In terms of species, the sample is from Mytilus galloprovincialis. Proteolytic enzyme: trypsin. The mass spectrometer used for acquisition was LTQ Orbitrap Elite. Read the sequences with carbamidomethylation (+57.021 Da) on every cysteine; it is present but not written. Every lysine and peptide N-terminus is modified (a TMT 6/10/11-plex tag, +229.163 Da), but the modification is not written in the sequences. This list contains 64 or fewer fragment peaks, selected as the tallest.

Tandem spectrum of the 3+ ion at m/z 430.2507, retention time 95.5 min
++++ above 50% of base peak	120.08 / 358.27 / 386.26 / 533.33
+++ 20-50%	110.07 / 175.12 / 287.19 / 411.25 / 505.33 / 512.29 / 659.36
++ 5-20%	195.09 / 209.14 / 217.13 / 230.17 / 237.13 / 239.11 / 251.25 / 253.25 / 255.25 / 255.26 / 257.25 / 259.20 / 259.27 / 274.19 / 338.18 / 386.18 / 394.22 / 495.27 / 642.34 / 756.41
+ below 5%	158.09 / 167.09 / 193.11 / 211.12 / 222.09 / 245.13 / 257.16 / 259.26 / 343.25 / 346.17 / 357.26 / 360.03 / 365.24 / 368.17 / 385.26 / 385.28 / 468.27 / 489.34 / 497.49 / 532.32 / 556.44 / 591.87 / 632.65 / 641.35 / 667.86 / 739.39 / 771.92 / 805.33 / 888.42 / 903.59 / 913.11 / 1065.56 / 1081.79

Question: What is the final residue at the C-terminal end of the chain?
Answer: Arginine (R).

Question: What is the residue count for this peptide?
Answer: 9 residues in total.

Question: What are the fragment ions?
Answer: imm(H) (110.07) | imm(F) (120.08) | y1-NH3 (158.09) | y1 (175.12) | HV-CO internal (209.14) | TH-CO internal (211.12) | FP-CO internal (217.13) | whole tag (230.17) | HV internal (237.13) | TH internal (239.11) | FP internal (245.13) | y2-NH3 (257.16) | a1 (259.20) | y2 (274.19) | b1 (287.19) | THV internal (338.18) | PFT internal (346.17) | a2 (358.27) | FTH-H2O internal (368.17) | FTH internal (386.18) | b2 (386.26) | y3-NH3 (394.22) | y3 (411.25) | y4-NH3 (495.27) | a3 (505.33) | y4 (512.29) | b3 (533.33) | y5-H2O (641.35) | y5-NH3 (642.34) | y5 (659.36) | y6-NH3 (739.39) | y6 (756.41)

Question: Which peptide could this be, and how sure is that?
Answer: GVFPFTHVR 0.99